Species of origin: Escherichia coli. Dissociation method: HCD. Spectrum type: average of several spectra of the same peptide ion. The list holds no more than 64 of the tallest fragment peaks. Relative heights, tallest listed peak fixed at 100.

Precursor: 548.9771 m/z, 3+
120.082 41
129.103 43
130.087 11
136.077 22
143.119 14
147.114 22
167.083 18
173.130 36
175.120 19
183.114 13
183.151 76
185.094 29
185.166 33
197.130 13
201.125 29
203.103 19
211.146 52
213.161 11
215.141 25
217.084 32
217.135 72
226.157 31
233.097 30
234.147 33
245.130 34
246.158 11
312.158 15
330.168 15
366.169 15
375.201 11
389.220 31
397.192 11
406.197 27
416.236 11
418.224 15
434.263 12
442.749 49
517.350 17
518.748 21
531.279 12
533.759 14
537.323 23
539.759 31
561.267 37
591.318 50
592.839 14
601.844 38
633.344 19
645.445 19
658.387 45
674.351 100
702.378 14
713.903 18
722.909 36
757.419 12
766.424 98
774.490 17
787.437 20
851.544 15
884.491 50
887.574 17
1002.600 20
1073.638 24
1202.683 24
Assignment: ISEIEADLEKLTRK
Confidence in the match: secure, 99%
Mods: none; Theoretical neutral mass: 1643.9094 Da; Cleavages seen: 11 of 13; Species: Escherichia coli; Residues whose order the peaks leave open: L11-R13
Peak labels: 129.103: y1-18, 130.087: y1-17, 147.114: y1, 173.130: a2, 183.114: b2-18, 201.125: b2, 312.158: b3-18, 330.168: b3, 517.350: y4, 537.323: y9^2+, 592.839: y10-18^2+, 601.844: y10^2+, 645.445: y5, 658.387: y11^2+, 713.903: y12-18^2+, 722.909: y12^2+, 757.419: y13-18^2+, 766.424: y13^2+, 774.490: y6, 887.574: y7, 1002.600: y8, 1073.638: y9, 1202.683: y10